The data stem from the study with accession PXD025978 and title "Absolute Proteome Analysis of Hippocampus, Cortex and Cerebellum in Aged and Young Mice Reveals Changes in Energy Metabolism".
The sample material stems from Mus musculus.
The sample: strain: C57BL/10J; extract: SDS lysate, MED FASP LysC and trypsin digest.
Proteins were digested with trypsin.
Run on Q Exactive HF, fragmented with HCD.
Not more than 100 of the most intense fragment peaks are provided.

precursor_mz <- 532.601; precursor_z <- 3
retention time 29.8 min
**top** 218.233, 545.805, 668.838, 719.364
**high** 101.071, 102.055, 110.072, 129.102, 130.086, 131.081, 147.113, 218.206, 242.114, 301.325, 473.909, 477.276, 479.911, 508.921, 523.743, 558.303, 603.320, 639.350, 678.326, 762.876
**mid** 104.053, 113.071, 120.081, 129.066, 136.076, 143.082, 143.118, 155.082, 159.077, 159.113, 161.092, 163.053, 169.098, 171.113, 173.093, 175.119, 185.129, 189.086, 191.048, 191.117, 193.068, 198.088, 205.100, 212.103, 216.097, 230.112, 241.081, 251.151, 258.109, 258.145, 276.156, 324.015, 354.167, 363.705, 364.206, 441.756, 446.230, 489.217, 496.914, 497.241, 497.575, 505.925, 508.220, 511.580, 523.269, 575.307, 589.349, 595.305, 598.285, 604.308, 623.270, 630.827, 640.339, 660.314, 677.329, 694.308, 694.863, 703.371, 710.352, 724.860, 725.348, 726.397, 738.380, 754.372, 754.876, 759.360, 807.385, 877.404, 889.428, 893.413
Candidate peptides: {"ASTMDHARHGFLPR": "confident"}
Formula: C68H106N24O19S; Explained intensity: 38%; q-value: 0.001; From protein: Myelin basic protein (Mbp, P04370); Protein positions: 150-163; Measured neutral mass: 1594.781 Da
Peak labels:
y1	175.12
y5	589.35
y6	726.40
y6(2+)	363.71
y7(2+)	441.76
y8(2+)	477.28
y9(2+)	545.81
y10(2+)	603.32
y11(2+)	668.84
y11(3+)	446.23
y12(2+)	719.36
y12(3+)	479.91
y13(2+)	762.88
y13(3+)	508.92
b2	159.08
y12-18(2+)	710.35
y13-17(2+)	754.37
b3-18	242.11
a2	131.08
Imm-M	104.05
Imm-H	110.07
Imm-F	120.08
y13-17(2+) iso1	754.88